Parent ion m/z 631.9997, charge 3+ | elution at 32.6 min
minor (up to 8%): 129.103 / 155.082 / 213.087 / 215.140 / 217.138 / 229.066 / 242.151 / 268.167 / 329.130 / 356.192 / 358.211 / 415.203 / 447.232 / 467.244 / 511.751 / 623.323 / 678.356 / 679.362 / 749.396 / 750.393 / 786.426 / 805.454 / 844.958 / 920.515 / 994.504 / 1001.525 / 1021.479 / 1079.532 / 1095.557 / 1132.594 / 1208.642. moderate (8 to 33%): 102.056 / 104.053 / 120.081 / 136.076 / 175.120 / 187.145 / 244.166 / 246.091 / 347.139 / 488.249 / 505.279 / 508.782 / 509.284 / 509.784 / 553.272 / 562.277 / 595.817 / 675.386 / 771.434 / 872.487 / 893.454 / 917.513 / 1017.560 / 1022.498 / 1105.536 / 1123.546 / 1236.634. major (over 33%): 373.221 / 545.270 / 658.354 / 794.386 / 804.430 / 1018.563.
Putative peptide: YFRPTEVETLLGDPTR
P(correct): 99%
Next best: n/a
Modified residues: none
Elemental formula: C85H132N22O27
Calculated monoisotopic mass: 1892.9632 Da
Precursor error: +7.4 ppm
Backbone bonds with an ion: 10 of 15
Organism: Nitratidesulfovibrio vulgaris
Measured neutral mass: 1892.977 Da
Order not fixed by the main ion series: Y1-R3, P4-E6, P14-T15
Peaks accounted for: 175.120: y1 +R, 373.221: y3 +PT, 488.249: y4 +D, 545.270: y5 +G, 658.354: y6 +L, 771.434: y7 +L, 872.487: y8 +T, 1001.525: y9 +E, 467.244: b3 +YFR, 794.386: b6 +PTE, 893.454: b7 +V, 447.232: b7++, 1022.498: b8 +E, 511.751: b8++, 1123.546: b9 +T, 562.277: b9++, 1236.634: b10 +L, 356.192: y3-NH3, 1105.536: b9-H2O, 553.272: b9-H2O++, 994.504: a8, 1095.557: a9, 1208.642: a10, 187.145: internal TL-CO, 213.087: internal DP, 215.140: internal TL, 102.056: Imm-E, 120.081: Imm-F, 136.076: Imm-Y

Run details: Organisms in this study: Nitratidesulfovibrio vulgaris str. Hildenborough and Methanococcus maripaludis S2. Recorded for this sample: material: whole cells; medium: CCMA medium, anaerobic, 37 °C; time: stationary phase. The peptides result from digestion with trypsin. Peptides were fragmented with HCD and the spectra were recorded on Orbitrap Exploris 480.